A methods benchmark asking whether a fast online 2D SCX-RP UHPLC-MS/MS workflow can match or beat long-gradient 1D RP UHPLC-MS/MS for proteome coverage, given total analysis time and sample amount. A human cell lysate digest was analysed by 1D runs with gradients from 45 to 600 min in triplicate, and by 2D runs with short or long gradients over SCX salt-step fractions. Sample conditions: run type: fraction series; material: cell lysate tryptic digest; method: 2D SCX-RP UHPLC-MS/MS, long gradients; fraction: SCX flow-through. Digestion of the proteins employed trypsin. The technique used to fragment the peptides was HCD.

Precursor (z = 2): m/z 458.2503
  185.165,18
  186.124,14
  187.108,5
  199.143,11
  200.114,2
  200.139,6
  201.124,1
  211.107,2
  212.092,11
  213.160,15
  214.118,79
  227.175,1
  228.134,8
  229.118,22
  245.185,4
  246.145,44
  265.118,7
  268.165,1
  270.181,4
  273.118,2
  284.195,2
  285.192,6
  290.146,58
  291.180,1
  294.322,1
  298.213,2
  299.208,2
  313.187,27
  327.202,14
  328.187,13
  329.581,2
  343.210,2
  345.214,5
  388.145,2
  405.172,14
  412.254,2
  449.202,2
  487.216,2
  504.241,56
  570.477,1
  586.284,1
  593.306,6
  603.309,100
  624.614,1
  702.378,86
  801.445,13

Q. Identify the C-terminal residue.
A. Arginine, symbol R.

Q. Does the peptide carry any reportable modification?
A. Yes. Modification entry: carbamylation on the N-terminus.

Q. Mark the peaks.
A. 290.146 -> y2 +DR; 405.172 -> y3 +D; 504.241 -> y4 +V; 603.309 -> y5 +V; 702.378 -> y6 +V; 801.445 -> y7 +V; 214.118 -> b2 +[+43.0058]-AV; 313.187 -> b3 +V; 412.254 -> b4 +V; 273.118 -> y2-17; 388.145 -> y3-17; 487.216 -> y4-17; 586.284 -> y5-17; 186.124 -> a2; 285.192 -> a3; 199.143 -> int VV; 298.213 -> int VVV

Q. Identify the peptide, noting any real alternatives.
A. [+43.0058]-AVVVVDDR (0.99)

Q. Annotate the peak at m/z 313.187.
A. m/z 313.187 is b3: the first 3 residues (AVV), charge 1+.

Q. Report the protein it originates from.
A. Paraspeckle component 1 (PSPC1, Q8WXF1), residues 185 to 192.

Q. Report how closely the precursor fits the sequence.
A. The expected m/z is 458.2483, making the error +4.3 ppm.